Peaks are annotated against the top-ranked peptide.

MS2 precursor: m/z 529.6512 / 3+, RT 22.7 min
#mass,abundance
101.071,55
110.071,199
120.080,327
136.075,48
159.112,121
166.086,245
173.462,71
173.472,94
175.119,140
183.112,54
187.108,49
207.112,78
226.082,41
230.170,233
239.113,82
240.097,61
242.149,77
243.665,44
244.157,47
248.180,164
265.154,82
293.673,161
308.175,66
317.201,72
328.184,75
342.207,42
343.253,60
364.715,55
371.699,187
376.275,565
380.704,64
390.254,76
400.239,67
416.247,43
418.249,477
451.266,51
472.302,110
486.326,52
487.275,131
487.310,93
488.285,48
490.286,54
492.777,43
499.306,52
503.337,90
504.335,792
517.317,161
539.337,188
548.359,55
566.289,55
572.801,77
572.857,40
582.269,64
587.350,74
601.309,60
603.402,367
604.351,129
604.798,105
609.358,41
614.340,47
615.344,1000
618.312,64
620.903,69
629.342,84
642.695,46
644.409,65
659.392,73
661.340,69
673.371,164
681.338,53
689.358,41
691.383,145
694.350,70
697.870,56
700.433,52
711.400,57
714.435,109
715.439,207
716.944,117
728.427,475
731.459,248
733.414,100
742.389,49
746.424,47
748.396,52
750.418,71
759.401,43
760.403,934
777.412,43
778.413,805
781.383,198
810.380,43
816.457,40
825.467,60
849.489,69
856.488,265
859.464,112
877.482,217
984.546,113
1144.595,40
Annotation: 101.071 (imm Q); 230.170 (tag ion); 244.157 (y2-NH3²⁺); 376.275 (y1); 416.247 (b1); 486.326 (y2-H2O); 487.310 (y2-NH3); 504.335 (y2); 587.350 (a3); 603.402 (y3); 615.344 (b3); 700.433 (a4); 711.400 (b4-NH3); 714.435 (y4-NH3); 728.427 (b4); 731.459 (y4); 856.488 (b5); 984.546 (b6)
Assignment: (tmt)-WAQLQQVQK(tmt)
Confidence in the match: 0.99
Theoretical neutral mass: 1585.9346 Da | Error: -1.8 ppm | Share of listed intensity explained: 33% | Precursor neutral mass: 1585.932 Da | Order not shown by the fragments: A2-Q3

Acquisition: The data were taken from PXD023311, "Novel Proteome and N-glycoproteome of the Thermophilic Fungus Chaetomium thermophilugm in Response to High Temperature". organism=Thermochaetoides thermophila. Recorded for this sample: strain: CGMCC 3.17990; material: mycelium; medium: CCM medium; time: 3 days growth; temperature: 30, 50 and 55 °C mixed in one TMT set; fraction: 6. The proteins were cleaved with trypsin. Tandem mass spectra were obtained on Q Exactive Plus by means of HCD fragmentation.